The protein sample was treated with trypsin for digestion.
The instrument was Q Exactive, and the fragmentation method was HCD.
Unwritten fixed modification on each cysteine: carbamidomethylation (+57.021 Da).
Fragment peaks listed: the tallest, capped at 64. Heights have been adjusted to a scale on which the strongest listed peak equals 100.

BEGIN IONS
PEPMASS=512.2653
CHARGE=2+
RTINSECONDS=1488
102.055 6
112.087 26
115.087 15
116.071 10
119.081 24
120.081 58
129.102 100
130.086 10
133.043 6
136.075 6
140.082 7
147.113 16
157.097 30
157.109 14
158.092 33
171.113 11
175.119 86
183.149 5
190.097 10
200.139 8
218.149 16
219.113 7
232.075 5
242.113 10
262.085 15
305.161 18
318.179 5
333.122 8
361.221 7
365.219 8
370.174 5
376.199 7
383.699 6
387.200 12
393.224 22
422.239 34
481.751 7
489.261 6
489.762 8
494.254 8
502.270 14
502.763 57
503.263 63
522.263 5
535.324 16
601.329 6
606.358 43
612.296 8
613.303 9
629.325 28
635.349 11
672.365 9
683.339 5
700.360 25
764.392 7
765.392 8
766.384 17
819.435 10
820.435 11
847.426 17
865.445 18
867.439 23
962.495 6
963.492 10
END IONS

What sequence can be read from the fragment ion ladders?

Given a precursor m/z of 512.2653 and a charge of 2+, the neutral mass equals 1022.516 Da.

y series, read from the C-terminus, beginning at water plus a proton (19.018):
y1 147.113: +128.095 = K
y2 218.149: +71.036 = A
y3 365.219: +147.070 = F
y4 422.239: +57.020 = G
y5 535.324: +113.085 = L/I
y6 606.358: +71.034 = A
y7 766.384: +160.026 = C(+57.02)
y8 867.439: +101.055 = T
Last y -> MH+ (whole peptide): 156.08 = a gap that could be R, or G + V

So far the sequence reads (156.08 Da)TCALGFAK, with masses in place of the unread parts. L = Leu or Ile.

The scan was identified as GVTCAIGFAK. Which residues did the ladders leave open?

Gap 156.08 -> GV (156.090)
The whole peptide comes to 1022.522 Da, against 1022.516 measured.

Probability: 99%
Fragment assignments:
m/z 147.113: y1
m/z 218.149: y2
m/z 365.219: y3
m/z 422.239: y4
m/z 535.324: y5
m/z 606.358: y6
m/z 766.384: y7
m/z 383.699: y7++
m/z 867.439: y8
m/z 157.097: b2
m/z 130.086: y1-NH3
m/z 200.139: y2-H2O
m/z 129.102: a2
m/z 503.263: precursor-H2O++
m/z 318.179: internal IGF
m/z 333.122: internal TCA
m/z 120.081: imm(F)
m/z 133.043: imm(C(cam))
Probable second peptide in the scan: RTELEAFR, charge 2, m/z 511.27; its peaks: y1 175.119, b3 387.200, y3 393.224, y4 522.263, b5 629.325, y5 635.349, b6 700.360, y6 764.392, b7 847.426, y7 865.445